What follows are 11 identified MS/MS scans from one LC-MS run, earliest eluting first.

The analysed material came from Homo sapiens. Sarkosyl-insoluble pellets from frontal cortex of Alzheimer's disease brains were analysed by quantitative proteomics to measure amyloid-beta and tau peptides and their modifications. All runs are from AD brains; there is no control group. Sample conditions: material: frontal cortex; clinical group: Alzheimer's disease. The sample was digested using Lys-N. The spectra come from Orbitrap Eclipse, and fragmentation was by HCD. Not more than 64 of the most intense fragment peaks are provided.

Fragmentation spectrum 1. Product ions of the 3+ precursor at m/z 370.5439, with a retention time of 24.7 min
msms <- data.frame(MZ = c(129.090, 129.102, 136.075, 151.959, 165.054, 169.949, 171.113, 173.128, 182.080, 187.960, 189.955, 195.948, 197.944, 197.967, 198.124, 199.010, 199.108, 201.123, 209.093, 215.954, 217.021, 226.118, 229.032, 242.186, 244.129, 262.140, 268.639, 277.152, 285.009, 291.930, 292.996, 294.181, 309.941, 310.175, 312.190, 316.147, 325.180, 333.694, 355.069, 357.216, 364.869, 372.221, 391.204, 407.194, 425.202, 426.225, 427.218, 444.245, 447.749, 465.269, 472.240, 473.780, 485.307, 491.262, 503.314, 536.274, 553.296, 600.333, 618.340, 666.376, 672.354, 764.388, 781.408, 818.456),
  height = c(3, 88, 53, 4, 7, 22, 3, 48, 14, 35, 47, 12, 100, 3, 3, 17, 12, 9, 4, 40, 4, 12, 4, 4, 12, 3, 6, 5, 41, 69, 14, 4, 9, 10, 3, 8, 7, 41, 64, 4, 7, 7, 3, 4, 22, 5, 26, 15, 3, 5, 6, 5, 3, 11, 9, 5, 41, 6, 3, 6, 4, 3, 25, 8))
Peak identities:
  136.075 imm(Y)
  182.080 y1
  198.124 b2-H2O
  199.108 b2-NH3
  268.639 y4-NH3²⁺
  277.152 y4²⁺
  310.175 y2
  312.190 b3-NH3
  316.147 internal SID
  325.180 y5-NH3²⁺
  333.694 y5²⁺
  364.869 parent-NH3³⁺
  372.221 internal KDK
  391.204 y6²⁺
  407.194 y3-H2O
  425.202 y3
  427.218 b4-NH3
  444.245 b4
  447.749 y7²⁺
  472.240 internal DLKD
  485.307 internal LKDK
  491.262 y8²⁺
  536.274 y4-NH3
  553.296 y4
  666.376 y5
  781.408 y6
Ranked matches: {"KSIDLKDKY": 0.99}
Backbone bonds with an ion: 8 of 8 | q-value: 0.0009 | Taxon: Homo sapiens | Measured neutral mass: 1108.610 Da | Order not shown by the fragments: none

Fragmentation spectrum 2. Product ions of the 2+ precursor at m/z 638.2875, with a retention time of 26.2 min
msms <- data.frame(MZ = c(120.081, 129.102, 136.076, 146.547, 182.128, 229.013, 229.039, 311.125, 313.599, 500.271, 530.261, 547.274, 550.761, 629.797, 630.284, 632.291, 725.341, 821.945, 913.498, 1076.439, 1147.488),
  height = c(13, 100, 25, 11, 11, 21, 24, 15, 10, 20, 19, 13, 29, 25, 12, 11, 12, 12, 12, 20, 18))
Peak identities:
  120.081 imm(F)
  136.076 imm(Y)
  182.128 b2-H2O
  311.125 y2
  530.261 b6
  1076.439 y9
  1147.488 y10
Ranked matches: {"KAAGSDKFC(cam)YE": 0.90}
Backbone bonds with an ion: 4 of 10 | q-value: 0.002 | Taxon: Homo sapiens | Measured neutral mass: 1274.560 Da | Order not shown by the fragments: A3-D6, K7-C9, Y10-E11

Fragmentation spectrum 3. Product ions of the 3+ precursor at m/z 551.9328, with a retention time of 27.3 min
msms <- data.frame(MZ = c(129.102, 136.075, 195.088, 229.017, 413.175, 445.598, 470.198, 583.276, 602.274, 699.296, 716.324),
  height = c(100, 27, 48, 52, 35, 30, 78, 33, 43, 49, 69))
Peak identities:
  195.088 internal GH
  413.175 y3
  470.198 y4
  583.276 y5
  602.274 b5
  699.296 b6-NH3
  716.324 b6
Ranked matches: {"KTENENLNQIGHQE": 0.90}
Backbone bonds with an ion: 5 of 13 | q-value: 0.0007 | Taxon: Homo sapiens | Measured neutral mass: 1652.777 Da | Order not shown by the fragments: K1-E5, L7-Q9, H12-E14

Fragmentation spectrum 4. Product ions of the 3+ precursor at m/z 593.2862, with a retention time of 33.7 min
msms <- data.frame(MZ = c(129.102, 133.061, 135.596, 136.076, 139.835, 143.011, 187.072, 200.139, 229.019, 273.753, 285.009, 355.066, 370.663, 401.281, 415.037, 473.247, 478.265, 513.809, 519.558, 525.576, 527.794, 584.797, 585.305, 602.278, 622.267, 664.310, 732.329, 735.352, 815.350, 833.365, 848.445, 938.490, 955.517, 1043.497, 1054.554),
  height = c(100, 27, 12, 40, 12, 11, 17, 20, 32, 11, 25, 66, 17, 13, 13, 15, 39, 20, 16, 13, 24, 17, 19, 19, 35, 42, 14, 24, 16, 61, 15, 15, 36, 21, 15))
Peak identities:
  200.139 b2
  473.247 y9²⁺
  602.278 b6
  622.267 y6
  735.352 y7
  815.350 b9-H2O
  833.365 b9
  1043.497 b11
Ranked matches: {"KADSEASSGPLLDDKASS": 0.90}
Backbone bonds with an ion: 5 of 17 | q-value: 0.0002 | Taxon: Homo sapiens | Measured neutral mass: 1776.837 Da | Order not shown by the fragments: K1-A2, D3-A6, S7-G9, P10-L11, D13-S18

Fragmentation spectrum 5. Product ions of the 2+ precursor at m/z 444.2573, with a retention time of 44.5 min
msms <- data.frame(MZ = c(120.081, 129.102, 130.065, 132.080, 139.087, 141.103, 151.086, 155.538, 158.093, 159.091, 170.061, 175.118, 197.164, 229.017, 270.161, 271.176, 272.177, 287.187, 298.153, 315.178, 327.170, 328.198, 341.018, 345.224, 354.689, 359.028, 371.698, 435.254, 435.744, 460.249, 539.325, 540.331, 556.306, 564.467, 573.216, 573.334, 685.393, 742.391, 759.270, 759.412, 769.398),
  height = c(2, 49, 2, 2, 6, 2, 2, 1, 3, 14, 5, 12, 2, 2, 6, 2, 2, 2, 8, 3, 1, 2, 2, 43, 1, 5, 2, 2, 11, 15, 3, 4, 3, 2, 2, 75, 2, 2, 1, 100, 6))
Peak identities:
  158.093 y1-NH3
  159.091 imm(W)
  175.118 y1
  271.176 y2-NH3
  287.187 a2
  298.153 b2-NH3
  315.178 b2
  328.198 y3-NH3
  345.224 y3
  371.698 y6-NH3²⁺
  435.254 parent-H2O²⁺
  435.744 parent-NH3²⁺
  460.249 y4
  556.306 y5-NH3
  573.334 y5
  742.391 y6-NH3
  759.412 y6
Ranked matches: {"KWLDGIR": 0.95}
Backbone bonds with an ion: 5 of 6 | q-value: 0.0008 | Taxon: Homo sapiens | Measured neutral mass: 886.500 Da | Order not shown by the fragments: G5-I6

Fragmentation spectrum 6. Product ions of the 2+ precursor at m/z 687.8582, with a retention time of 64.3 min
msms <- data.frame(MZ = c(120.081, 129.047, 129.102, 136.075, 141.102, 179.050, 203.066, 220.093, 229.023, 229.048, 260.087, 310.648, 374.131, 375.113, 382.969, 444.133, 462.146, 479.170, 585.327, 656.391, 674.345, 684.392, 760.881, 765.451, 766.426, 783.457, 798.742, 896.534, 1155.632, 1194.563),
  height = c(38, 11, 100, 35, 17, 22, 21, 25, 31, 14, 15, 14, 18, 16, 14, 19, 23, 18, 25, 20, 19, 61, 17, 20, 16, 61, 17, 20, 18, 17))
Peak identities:
  203.066 y2-NH3
  220.093 y2
  260.087 internal SGD
  374.131 y4-H2O
  375.113 y4-NH3
  462.146 y5-NH3
  479.170 y5
  585.327 b5
  684.392 b6
  765.451 b7-H2O
  766.426 b7-NH3
  783.457 b7
  896.534 b8
  1155.632 b11
Ranked matches: {"KVDEIVVLSGDNS": 0.90}
Backbone bonds with an ion: 5 of 12 | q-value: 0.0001 | Taxon: Homo sapiens | Measured neutral mass: 1373.702 Da | Order not shown by the fragments: K1-I5, S9-D11, N12-S13

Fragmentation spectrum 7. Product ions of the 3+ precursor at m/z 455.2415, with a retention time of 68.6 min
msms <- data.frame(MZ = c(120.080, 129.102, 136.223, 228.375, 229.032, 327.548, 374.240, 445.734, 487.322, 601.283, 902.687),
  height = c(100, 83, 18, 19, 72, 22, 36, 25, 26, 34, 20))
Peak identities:
  120.080 imm(F)
  374.240 y3
  487.322 y4
  601.283 b5
Ranked matches: {"KEIDDEFIKNL": 0.90}
Backbone bonds with an ion: 3 of 10 | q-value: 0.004 | Taxon: Homo sapiens | Measured neutral mass: 1362.703 Da | Order not shown by the fragments: K1-D5, E6-F7, K9-L11

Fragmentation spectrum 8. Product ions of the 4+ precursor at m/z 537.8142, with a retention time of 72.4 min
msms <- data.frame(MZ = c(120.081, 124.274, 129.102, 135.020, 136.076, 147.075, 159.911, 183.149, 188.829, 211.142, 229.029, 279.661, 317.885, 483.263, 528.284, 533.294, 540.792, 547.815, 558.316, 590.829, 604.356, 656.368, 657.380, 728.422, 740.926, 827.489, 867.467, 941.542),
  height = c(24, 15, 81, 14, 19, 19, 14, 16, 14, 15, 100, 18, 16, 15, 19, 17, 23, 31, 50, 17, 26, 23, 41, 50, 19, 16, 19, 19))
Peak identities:
  120.081 imm(F)
  211.142 b2-NH3
  279.661 y4²⁺
  547.815 b11²⁺
  558.316 y4
  604.356 b12²⁺
  657.380 y5
  728.422 y6
  827.489 y7
  941.542 y8
Ranked matches: {"KVLDAVRGSPAINVAVHVFR": 0.90}
Backbone bonds with an ion: 6 of 19 | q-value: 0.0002 | Taxon: Homo sapiens | Measured neutral mass: 2147.228 Da | Order not shown by the fragments: K1-A11, H17-R20

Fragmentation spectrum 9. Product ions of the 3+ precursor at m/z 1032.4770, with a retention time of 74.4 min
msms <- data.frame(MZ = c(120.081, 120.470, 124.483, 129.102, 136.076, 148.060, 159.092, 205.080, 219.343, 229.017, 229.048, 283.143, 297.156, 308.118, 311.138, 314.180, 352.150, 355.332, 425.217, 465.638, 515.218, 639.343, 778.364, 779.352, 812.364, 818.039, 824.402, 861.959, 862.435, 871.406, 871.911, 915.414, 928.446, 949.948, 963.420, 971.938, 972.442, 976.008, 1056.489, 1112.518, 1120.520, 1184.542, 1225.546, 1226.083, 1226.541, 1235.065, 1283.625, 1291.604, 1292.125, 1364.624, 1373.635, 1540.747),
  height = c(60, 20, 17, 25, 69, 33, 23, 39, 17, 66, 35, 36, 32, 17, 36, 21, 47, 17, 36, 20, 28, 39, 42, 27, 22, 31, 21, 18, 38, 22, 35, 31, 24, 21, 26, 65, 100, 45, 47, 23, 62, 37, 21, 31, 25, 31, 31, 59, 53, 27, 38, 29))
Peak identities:
  120.081 imm(F)
  136.076 imm(Y)
  148.060 y1
  159.092 imm(W)
  205.080 y2
  283.143 internal NPA
  297.156 internal PAQ
  352.150 y3
  425.217 internal PAQQ
  515.218 y4
  639.343 internal PAQQTL
  778.364 b13²⁺
  871.406 b14²⁺
  871.911 b14²⁺ isotope
  963.420 b16-NH3²⁺
  971.938 b16²⁺
  972.442 b16²⁺ isotope
  1056.489 y9
  1225.546 b21-H2O²⁺
  1226.541 y21²⁺
Ranked matches: {"KC(cam)QVKDHEDSSLQWSNPAQQTLYFGE": 0.90}
Backbone bonds with an ion: 9 of 25 | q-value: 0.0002 | Taxon: Homo sapiens | Measured neutral mass: 3094.409 Da | Order not shown by the fragments: K1-K5, D6-Q13, S15-N16, A18-L22

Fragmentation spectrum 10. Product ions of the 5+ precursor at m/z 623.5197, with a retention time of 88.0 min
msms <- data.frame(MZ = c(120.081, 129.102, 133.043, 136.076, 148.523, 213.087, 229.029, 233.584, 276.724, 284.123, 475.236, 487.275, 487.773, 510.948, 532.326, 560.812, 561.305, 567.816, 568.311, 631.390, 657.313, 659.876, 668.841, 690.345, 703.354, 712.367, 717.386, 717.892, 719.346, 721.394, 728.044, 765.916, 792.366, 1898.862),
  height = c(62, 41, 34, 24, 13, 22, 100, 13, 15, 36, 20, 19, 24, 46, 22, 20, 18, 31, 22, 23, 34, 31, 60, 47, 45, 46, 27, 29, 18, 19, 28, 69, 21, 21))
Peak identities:
  120.081 imm(F)
  133.043 imm(C(cam))
  136.076 imm(Y)
  213.087 internal PD
  284.123 internal PDA
  475.236 b12³⁺
  487.275 b8²⁺
  510.948 y14³⁺
  532.326 y5
  560.812 b9²⁺
  567.816 y10²⁺
  631.390 y6
  659.876 y12²⁺
  668.841 b11²⁺
  703.354 b12-H2O²⁺
  712.367 b12²⁺
  717.386 y13²⁺
  717.892 y13²⁺ isotope
  765.916 y14²⁺
  792.366 b13²⁺
Ranked matches: {"KYRAAHVFFTDSC(cam)PDALFNELVKSRAA": 0.90}
Backbone bonds with an ion: 10 of 26 | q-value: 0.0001 | Taxon: Homo sapiens | Measured neutral mass: 3112.562 Da | Order not shown by the fragments: K1-F8, T10-D11, A16-L17, F18-L21, K23-A27

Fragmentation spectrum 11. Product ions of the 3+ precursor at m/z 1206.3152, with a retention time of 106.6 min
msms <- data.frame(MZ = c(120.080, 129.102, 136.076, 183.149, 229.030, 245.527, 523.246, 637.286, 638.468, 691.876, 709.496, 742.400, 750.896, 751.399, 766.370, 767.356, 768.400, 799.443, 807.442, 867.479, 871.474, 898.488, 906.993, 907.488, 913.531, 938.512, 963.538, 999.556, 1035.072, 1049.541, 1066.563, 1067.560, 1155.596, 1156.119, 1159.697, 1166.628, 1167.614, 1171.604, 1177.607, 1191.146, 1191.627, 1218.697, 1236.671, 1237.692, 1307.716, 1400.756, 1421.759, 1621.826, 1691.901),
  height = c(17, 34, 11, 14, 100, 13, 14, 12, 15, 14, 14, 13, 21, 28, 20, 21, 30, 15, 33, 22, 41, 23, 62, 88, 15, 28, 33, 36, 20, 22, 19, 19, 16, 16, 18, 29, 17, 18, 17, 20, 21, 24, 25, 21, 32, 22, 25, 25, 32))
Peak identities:
  691.876 b13-NH3²⁺
  742.400 b14-NH3²⁺
  750.896 b14²⁺
  751.399 b14²⁺ isotope
  768.400 y7
  807.442 b15²⁺
  867.479 y8
  871.474 b16²⁺
  898.488 b17-NH3²⁺
  906.993 b17²⁺
  907.488 b17²⁺ isotope
  938.512 y9
  963.538 b18²⁺
  1049.541 y10-NH3
  1066.563 y10
  1067.560 y10 isotope
  1191.146 b23²⁺
  1236.671 y12
  1307.716 y13
  1421.759 y14
  1691.901 y17
Ranked matches: {"KSLEDALRQTASVTLQAIAAQNAAVQAVNAHSNIL": 0.90}
Backbone bonds with an ion: 12 of 34 | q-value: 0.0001 | Taxon: Homo sapiens | Measured neutral mass: 3615.924 Da | Order not shown by the fragments: K1-T14, A19-Q21, A24-V25, N29-L35